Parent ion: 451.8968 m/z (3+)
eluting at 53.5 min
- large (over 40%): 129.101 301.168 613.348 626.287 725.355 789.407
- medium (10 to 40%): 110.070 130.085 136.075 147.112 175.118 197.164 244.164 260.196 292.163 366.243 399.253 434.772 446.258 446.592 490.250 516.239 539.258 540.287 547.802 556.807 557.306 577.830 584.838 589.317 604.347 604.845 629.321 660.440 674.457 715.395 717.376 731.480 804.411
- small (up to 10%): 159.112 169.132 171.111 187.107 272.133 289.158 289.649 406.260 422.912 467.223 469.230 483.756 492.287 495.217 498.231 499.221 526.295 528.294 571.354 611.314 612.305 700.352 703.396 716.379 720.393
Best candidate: GDKNTIVSSYNR
Assignment confidence: near certain
Molecular formula: C56H92N18O21
Calculated mass: 1352.6684 Da
Precursor mass error: +0.1 ppm
Bond coverage: 6 of 11
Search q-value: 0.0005
Precursor neutral mass: 1352.669 Da
Identified fragments: 136.075 immonium Y, 175.118 y_1, 272.133 y_2-NH3, 289.158 y_2, 498.231 b_5-H2O, 516.239 b_5, 539.258 y_4, 611.314 b_6-H2O, 626.287 y_5, 629.321 b_6, 725.355 y_6

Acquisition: Sample conditions: organism: Saccharomyces cerevisiae. The protease here was trypsin. Fragmentation | HCD.